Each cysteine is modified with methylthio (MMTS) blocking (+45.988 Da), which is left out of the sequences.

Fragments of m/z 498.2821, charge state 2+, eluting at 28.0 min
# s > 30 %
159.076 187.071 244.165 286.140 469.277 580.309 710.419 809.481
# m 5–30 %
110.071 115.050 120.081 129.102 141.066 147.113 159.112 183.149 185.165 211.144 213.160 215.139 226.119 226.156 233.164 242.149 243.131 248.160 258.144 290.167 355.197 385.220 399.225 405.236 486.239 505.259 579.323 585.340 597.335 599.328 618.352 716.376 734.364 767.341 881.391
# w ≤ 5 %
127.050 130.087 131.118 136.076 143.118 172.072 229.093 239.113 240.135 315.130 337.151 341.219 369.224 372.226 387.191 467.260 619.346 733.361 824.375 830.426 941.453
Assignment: GEVLQPQPK
Assignment confidence: very strong
Modified residues: none | Monoisotopic mass: 994.5447 Da | Mass error: +4.9 ppm | Cleavages seen: 7 of 8
Peak identities:
147.113	y1 +K
244.165	y2 +P
372.226	y3 +Q
469.277	y4 +P
597.335	y5 +Q
710.419	y6 +L
809.481	y7 +V
187.071	b2 +GE
286.140	b3 +V
399.225	b4 +L
129.102	y1-H2O
130.087	y1-NH3
226.156	y2-H2O
355.197	y3-NH3
580.309	y5-NH3
159.076	a2
258.144	a3
185.165	int VL-CO
213.160	int VL
226.119	int QP
242.149	int LQ
341.219	int VLQ
467.260	int LQPQ

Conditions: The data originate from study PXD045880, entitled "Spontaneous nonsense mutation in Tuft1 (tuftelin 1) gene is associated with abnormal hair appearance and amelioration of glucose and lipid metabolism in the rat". organism=Rattus norvegicus. Recorded for this sample: strain: BXH6 recombinant inbred; material: liver; genotype: wild type. Enzymatic digestion was performed using trypsin. MS2 spectra: HCD, acquired on Orbitrap Exploris 480.